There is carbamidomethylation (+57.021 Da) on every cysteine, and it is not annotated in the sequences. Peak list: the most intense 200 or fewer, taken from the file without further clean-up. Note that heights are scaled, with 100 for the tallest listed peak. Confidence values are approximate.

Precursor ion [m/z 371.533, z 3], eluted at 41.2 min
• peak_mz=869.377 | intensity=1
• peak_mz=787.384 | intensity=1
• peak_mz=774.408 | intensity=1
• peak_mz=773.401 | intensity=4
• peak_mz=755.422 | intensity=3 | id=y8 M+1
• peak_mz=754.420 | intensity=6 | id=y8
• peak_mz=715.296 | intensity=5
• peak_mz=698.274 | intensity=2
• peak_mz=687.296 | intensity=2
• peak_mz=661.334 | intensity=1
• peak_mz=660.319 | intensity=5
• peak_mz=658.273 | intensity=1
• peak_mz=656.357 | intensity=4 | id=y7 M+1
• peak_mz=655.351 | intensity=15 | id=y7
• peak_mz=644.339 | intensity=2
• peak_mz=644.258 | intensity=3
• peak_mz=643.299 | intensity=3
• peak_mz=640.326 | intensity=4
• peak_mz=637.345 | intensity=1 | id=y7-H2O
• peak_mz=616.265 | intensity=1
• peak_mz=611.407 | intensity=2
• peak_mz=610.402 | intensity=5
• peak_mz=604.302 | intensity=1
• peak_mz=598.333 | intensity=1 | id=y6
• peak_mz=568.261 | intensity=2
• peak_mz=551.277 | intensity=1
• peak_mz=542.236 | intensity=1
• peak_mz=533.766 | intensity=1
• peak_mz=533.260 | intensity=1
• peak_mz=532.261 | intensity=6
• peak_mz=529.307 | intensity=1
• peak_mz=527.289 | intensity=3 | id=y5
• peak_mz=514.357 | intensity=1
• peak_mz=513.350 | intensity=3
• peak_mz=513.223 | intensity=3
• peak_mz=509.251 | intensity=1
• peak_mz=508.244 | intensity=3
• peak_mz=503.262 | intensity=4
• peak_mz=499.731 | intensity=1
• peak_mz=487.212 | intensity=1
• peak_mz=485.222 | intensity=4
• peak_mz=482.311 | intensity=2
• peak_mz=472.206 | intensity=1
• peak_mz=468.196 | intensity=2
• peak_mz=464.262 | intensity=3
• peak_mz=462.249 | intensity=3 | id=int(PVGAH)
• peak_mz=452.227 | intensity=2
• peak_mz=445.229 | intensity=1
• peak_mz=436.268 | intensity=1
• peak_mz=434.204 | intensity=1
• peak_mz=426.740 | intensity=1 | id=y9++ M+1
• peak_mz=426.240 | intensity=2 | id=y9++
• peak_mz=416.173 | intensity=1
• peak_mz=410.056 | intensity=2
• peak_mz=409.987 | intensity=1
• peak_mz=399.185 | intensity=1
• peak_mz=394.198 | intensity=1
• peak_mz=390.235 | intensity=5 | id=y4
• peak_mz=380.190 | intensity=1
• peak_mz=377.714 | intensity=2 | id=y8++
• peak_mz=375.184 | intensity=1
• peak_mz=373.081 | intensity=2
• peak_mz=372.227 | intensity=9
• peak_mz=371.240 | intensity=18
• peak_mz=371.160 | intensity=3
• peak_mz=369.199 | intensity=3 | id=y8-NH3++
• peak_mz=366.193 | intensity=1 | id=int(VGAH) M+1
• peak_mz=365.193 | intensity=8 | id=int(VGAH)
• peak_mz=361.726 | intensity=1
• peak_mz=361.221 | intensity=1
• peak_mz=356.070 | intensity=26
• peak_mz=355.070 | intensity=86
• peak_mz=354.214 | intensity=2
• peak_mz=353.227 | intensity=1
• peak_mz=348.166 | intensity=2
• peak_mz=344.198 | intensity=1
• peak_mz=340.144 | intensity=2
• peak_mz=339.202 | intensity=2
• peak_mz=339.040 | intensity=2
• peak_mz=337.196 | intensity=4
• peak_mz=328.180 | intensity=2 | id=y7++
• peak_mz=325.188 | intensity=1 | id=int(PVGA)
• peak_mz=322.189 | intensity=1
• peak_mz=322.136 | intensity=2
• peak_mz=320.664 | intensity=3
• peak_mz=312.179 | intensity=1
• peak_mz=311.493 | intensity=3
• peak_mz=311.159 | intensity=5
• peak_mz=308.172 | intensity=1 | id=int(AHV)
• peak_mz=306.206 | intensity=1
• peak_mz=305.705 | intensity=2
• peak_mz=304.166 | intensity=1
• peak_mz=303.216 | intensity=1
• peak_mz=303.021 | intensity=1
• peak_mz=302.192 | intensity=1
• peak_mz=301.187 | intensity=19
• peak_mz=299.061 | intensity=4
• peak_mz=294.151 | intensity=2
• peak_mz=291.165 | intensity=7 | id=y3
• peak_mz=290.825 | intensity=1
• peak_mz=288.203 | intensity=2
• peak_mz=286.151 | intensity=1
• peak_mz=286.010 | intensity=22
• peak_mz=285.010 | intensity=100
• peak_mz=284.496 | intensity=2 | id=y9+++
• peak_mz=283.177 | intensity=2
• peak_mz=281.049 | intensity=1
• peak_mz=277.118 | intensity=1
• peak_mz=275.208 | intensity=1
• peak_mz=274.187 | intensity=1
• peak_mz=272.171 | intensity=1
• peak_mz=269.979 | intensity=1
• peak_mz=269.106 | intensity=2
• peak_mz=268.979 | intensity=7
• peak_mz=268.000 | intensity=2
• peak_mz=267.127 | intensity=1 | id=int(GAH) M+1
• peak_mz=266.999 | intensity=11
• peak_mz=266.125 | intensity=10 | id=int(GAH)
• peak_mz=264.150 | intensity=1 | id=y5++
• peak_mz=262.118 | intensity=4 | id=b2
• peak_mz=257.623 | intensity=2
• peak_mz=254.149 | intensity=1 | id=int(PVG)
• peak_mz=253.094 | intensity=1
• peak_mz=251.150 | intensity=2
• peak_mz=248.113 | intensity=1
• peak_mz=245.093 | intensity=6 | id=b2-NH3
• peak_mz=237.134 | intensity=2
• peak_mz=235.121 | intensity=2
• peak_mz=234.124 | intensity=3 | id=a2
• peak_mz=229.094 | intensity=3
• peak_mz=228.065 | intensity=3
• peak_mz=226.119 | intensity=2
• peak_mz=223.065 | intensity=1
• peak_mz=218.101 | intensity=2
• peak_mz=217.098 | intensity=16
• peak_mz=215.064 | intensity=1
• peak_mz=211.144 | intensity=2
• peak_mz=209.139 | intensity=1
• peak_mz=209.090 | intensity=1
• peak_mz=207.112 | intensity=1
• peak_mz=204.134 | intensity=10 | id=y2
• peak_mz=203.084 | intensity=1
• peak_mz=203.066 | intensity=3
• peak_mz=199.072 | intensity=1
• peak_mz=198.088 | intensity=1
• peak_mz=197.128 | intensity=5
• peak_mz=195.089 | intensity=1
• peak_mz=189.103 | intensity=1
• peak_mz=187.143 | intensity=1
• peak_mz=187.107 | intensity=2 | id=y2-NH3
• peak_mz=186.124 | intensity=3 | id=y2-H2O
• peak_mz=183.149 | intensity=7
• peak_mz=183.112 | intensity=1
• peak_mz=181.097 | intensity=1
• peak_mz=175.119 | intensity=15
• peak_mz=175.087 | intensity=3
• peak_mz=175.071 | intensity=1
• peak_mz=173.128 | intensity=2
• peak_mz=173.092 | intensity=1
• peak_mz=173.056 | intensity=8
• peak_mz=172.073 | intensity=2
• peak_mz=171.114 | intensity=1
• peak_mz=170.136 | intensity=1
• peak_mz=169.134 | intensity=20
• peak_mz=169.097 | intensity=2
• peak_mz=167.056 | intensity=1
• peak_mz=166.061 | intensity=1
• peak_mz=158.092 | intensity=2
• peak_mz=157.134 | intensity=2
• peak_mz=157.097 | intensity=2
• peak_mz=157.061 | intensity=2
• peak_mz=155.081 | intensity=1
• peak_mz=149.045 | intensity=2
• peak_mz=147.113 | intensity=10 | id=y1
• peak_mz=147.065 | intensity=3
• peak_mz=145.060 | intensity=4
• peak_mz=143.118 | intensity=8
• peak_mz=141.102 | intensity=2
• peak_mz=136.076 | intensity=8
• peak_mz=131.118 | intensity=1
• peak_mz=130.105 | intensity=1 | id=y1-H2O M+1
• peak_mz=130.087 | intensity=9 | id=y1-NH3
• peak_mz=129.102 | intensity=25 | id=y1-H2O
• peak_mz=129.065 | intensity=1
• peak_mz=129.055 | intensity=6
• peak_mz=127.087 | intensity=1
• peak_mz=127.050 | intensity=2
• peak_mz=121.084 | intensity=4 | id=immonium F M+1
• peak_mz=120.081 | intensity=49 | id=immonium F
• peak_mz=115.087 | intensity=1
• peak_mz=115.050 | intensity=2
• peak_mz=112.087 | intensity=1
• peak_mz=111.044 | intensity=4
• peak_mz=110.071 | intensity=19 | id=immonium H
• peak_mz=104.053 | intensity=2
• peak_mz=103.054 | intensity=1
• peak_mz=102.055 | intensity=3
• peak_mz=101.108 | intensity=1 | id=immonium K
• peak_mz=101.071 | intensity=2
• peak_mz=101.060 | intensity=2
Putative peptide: FNPVGAHVSGK - near certain, 99%
PTMs: none
Monoisotopic mass: 1111.5774 Da
Explained intensity: 26%
Cleavages seen: 9 of 10
Order not fixed by the main ion series: F1-N2

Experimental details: The sample derives from Dreissena rostriformis bugensis. Recorded for this sample: material: digestive gland. Proteins were subjected to digestion with trypsin. Instrument used: Q Exactive HF-X.